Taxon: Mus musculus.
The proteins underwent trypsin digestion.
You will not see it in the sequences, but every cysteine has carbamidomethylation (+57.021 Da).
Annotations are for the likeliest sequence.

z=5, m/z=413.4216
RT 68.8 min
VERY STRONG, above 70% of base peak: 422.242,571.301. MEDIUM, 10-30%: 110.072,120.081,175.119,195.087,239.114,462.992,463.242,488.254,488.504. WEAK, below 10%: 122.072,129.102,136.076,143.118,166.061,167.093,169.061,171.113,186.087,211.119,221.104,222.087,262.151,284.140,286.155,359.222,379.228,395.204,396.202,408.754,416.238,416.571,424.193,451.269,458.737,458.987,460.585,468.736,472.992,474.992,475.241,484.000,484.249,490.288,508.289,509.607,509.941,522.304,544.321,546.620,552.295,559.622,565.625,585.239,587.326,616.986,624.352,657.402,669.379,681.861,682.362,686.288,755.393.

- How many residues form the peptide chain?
  Length: 17 residues.

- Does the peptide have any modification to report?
  No reportable modification.

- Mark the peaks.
  110.072 -> Imm-H; 120.081 -> Imm-F; 136.076 -> Imm-Y; 167.093 -> internal HG-CO; 175.119 -> y1; 186.087 -> internal GQ; 195.087 -> internal HG; 211.119 -> internal TH-CO; 221.104 -> internal TH-H2O; 239.114 -> internal TH; 359.222 -> y6(2+); 379.228 -> y9(3+); 408.754 -> y7(2+); 422.242 -> y10(3+); 424.193 -> internal THGQ; 460.585 -> y11(3+); 490.288 -> y8(2+); 509.607 -> y12(3+); 509.941 -> y12(3+) M+1; 552.295 -> y13(3+); 571.301 -> y14(3+); 587.326 -> y5-NH3; 616.986 -> y15(3+); 624.352 -> y10-NH3(2+); 681.861 -> y11-NH3(2+); 682.362 -> y11-NH3(2+) M+1; 755.393 -> y12-NH3(2+)

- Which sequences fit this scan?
  ITHGQFDERYVLSSRVR (0.99)

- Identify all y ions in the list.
  y1, y6, y7, y8, y9, y10, y11, y12, y13, y14 and y15.

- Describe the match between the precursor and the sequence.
  theoretical_mz=413.4214; error=+0.4 ppm.

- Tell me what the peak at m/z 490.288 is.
  The peak at m/z 490.288 is the ion y8(2+), which here means the last 8 residues (YVLSSRVR), charge 2+.

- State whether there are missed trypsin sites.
  Cleavage was missed after R9 and R15, for a total of 2.